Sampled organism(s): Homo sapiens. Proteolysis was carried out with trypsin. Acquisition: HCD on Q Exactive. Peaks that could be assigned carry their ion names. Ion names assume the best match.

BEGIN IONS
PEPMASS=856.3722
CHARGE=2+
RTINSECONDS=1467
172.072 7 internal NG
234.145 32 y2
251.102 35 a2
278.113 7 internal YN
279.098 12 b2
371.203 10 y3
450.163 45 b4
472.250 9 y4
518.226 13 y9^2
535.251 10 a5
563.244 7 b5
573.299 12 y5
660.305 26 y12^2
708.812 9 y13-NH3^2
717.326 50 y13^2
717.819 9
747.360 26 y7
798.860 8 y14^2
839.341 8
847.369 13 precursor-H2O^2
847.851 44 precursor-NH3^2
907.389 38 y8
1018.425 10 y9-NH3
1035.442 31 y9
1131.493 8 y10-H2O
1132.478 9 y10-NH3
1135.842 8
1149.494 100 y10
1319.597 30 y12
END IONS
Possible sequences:
  DYNGLNQC(cam)SSTTHSK | 0.99
PTMs: carbamidomethylation on C8
Molecular formula: C68H106N22O28S
Monoisotopic mass: 1710.7268 Da
Precursor mass error: +1.8 ppm
Cleavages seen: 12 of 14
Order taken from the database: S14-K15